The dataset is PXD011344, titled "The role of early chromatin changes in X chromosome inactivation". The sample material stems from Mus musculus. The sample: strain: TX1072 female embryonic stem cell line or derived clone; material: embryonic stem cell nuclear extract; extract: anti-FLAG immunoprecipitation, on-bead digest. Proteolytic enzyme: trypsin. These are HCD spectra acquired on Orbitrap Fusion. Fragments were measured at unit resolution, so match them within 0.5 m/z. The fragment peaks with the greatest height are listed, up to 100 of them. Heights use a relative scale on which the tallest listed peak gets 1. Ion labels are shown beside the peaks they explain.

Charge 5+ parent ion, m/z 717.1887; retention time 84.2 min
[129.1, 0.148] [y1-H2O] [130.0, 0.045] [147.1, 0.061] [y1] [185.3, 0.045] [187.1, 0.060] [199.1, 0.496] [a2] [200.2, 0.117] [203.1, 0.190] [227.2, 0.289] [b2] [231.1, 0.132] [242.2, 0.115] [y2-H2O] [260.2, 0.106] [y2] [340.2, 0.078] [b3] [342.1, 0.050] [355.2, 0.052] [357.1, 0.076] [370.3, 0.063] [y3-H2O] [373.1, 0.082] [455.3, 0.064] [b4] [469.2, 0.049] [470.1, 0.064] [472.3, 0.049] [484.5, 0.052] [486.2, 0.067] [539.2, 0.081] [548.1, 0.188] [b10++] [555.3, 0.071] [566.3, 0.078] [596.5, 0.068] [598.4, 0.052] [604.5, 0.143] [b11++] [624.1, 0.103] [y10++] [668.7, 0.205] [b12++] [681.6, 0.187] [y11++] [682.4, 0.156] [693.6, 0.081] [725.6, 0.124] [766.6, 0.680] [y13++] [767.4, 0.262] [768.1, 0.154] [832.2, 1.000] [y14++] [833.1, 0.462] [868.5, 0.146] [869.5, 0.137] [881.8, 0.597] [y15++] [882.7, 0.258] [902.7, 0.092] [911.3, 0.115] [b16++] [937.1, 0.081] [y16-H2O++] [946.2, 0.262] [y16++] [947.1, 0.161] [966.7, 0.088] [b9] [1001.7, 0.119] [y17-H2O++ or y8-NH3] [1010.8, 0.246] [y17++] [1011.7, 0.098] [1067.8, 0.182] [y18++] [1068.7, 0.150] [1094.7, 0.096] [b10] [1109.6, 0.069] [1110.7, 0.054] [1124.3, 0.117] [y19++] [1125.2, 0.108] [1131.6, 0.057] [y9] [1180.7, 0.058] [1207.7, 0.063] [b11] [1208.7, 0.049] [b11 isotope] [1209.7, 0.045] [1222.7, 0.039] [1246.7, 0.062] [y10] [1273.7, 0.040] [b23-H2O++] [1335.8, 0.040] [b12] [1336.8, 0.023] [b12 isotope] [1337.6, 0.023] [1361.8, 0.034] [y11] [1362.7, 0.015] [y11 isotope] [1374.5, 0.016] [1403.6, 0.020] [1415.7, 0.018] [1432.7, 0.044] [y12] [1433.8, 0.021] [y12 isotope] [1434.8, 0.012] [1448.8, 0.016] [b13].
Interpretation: ILLDKVNGLQLQLNEEVMVADDLESEREKLK
Match confidence: 99%
Calculated mass: 3580.9022 Da
Cleavages seen: 19 of 30
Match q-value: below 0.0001
Protein match: Uveal autoantigen with coiled-coil domains and ankyrin repeats (Uaca, A0A0R4J0S7)
Stretches of unproven order: K5-L9, L23-K29